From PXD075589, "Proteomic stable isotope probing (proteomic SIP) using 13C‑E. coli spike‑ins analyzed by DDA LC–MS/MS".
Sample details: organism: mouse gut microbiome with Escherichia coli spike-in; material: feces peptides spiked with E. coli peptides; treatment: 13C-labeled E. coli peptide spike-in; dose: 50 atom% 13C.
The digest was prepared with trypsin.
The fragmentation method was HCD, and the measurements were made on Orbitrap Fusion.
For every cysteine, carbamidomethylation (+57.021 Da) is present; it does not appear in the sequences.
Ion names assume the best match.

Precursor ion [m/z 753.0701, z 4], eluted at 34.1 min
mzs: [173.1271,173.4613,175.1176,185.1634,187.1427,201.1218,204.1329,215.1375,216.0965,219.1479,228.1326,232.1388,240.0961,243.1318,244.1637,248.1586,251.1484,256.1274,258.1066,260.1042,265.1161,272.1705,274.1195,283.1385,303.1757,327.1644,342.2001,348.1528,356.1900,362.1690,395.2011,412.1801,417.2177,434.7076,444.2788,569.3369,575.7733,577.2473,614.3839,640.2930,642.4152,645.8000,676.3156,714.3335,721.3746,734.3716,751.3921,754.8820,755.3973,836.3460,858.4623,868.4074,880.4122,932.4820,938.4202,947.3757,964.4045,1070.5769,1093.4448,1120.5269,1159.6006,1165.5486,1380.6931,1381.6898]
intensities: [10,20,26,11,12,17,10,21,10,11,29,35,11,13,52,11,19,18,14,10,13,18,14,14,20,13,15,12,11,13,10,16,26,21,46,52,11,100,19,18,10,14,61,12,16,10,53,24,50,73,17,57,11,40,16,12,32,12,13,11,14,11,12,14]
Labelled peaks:
- 175.1176: y1
- 232.1388: y2
- 303.1757: y3
- 417.2177: y4
- 577.2473: y5
- 676.3156: y6
- 836.3460: y7
- 964.4045: y8
- 1093.4448: y9
- 251.1484: b2
- 721.3746: b6
- 868.4074: b7
- 434.7076: b7^2+
- 575.7733: b10^2+
- 640.2930: b11^2+
- 947.3757: y8-NH3
- 283.1385: internal PGQ
- 412.1801: internal PGQE
Candidate: LHGHLYM(ox)PGQEFTNDCEQCVCNAGR 0.99
Modifications: oxidation on M7 | Error: +3.0 ppm | Matched intensity: 40% | Backbone bonds with an ion: 14 of 24 | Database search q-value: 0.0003 | Neutral mass: 3008.251 Da